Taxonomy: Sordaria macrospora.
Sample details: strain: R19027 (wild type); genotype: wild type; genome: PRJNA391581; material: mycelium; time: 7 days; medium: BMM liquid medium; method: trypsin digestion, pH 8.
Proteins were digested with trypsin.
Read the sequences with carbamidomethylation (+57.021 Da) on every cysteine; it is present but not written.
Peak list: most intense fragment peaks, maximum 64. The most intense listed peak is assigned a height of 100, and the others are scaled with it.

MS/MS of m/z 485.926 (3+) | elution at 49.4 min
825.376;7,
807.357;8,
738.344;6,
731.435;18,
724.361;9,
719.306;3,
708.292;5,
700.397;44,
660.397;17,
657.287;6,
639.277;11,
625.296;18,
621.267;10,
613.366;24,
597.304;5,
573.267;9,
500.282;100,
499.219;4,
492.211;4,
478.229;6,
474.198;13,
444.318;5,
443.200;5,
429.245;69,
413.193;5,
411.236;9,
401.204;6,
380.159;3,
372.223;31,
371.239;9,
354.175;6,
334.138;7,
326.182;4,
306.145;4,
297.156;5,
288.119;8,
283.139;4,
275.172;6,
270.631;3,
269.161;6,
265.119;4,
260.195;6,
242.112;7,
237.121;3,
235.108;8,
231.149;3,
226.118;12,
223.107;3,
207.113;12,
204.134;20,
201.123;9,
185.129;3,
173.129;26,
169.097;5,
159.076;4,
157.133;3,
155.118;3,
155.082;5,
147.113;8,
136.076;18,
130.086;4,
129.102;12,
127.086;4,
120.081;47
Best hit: FSYTGTVSLAGPAGK
Probability: 0.90
Monoisotopic mass: 1454.7405 Da; Matched intensity: 70%; Backbone bonds with an ion: 11 of 14; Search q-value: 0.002; Source protein: Uncharacterized protein (SMACR_04591, A0A8S9A4V3); Precursor neutral mass: 1454.756 Da; Residues the ladder does not order: F1-S2, Y3-T4, G5-T6
Fragment assignments:
y6	500.282
y5	429.245
immonium F	120.081
y8	700.397
y4	372.223
int TV-CO	173.129
y7	613.366
y2	204.134
immonium Y	136.076
a2	207.113
int AGP	226.118
y1-H2O	129.102
b6-H2O	639.277
int TV	201.123
b2	235.108
y1	147.113
b8-H2O	825.376
b6	657.287
y3	275.172
b7-H2O	738.344
int AGPA	297.156
int PA	169.097
int GP	155.082
int GPAG	283.139
int TG	159.076
y1-NH3	130.086
int YT	265.119
b4	499.219
int GP-CO	127.086
b3-H2O	380.159
int YT-CO	237.121
int LA-CO	157.133
int LA	185.129